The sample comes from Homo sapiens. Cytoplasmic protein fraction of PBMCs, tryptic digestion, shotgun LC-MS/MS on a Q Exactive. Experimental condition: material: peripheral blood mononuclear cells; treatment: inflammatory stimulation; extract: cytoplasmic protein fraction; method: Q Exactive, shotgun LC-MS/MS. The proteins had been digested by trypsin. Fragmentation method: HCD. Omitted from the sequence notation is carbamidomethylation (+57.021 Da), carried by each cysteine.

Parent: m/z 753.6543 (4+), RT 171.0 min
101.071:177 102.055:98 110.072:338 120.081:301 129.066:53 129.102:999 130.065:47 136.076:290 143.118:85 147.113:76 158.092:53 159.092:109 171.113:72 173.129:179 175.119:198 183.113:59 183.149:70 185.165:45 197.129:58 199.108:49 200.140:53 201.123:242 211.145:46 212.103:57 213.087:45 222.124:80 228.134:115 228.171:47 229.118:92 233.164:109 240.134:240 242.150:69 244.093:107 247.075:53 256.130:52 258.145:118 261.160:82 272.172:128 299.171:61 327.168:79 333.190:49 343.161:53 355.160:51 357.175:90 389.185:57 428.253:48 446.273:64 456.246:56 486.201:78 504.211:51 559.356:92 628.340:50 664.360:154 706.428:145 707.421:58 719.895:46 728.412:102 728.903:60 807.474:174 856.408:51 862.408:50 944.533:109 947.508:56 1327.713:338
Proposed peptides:
1. EKMDISGLQVQDIVKPNTAHTFIITGR | fairly high
Modifications: none
Theoretical neutral mass: 3010.5910 Da
Share of listed intensity explained: 65%
Backbone bonds with an ion: 12 of 26
Protein's organism: Homo sapiens
Peak annotations: 101.071 [imm(Q)] | 102.055 [a1] | 110.072 [imm(H)] | 120.081 [imm(F)] | 143.118 [int. GL-CO] | 158.092 [y1-NH3] | 171.113 [int. GL] | 173.129 [int. IS-CO] | 175.119 [y1] | 183.113 [int. IS-H2O] | 200.140 [int. QV-CO] | 201.123 [int. IS] | 212.103 [int. PN] | 228.134 [int. QV] | 228.171 [int. VK] | 229.118 [int. DI] | 233.164 [int. FI-CO] | 240.134 [b2-H2O] | 242.150 [int. LQ] | 244.093 [b4-NH3^2] | 247.075 [int. MD] | 258.145 [b2] | 261.160 [int. FI] | 299.171 [int. GLQ] | 333.190 [y3] | 343.161 [int. VQD] | 357.175 [int. QDI] | 389.185 [b3] | 446.273 [y4] | 456.246 [int. VQDI] | 486.201 [b4-H2O] | 504.211 [b4] | 559.356 [y5] | 664.360 [y12^2] | 706.428 [y6] | 719.895 [y13-NH3^2] | 728.412 [y13^2] | 807.474 [y7] | 944.533 [y8] | 947.508 [y17-NH3^2] | 1327.713 [y12]